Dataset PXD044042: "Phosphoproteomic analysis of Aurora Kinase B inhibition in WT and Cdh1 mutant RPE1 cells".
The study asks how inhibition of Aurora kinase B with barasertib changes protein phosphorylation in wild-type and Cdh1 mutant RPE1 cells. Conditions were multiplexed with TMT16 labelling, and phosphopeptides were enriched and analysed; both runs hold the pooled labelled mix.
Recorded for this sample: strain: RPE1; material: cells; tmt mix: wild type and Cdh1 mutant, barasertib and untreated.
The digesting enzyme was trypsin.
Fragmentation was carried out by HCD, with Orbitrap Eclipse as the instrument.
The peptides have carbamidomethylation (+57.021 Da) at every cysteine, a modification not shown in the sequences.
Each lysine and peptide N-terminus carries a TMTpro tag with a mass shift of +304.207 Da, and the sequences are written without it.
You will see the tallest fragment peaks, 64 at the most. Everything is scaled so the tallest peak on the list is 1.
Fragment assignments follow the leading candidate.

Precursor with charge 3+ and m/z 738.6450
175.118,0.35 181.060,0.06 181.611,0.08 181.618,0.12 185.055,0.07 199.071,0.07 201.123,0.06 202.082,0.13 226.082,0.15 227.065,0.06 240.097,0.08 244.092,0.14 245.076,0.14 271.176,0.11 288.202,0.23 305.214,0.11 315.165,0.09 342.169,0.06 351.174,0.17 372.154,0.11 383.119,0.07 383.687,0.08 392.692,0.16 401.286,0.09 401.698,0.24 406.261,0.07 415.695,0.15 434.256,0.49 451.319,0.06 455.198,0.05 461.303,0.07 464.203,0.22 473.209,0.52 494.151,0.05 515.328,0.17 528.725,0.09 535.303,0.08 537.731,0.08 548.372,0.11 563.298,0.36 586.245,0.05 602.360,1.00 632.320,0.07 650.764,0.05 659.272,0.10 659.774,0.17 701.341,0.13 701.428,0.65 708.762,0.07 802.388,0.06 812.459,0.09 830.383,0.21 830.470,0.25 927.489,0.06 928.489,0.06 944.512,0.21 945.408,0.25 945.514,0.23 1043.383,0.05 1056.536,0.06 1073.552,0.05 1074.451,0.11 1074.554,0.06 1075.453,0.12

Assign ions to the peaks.
y5 602.360, y6 701.428, b1 434.256, b2 563.298, y1 175.118, y7 830.470, y8 13C 945.514, y2 288.202, y8 944.512, y4 515.328, int EN-H2O 226.082, int ED 245.076, int EN 244.092, int SN 202.082, y2-NH3 271.176, tag ion 305.214, y7-H2O 812.459, int SNI 315.165, y3 401.286, a2 535.303, a1 406.261, b3-H3PO4 632.320, int ED-H2O 227.065, y8-NH3 13C 928.489, y9 13C 1074.554, y9-NH3 1056.536, y8-NH3 927.489, y9 1073.552, b6-H3PO4 1043.383

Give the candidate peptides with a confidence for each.
1. EES(+79.97)S(+79.97)EDENEVSNILR | firm

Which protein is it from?
OTU domain-containing protein 4 (OTUD4, Q01804), residues 1021 to 1035.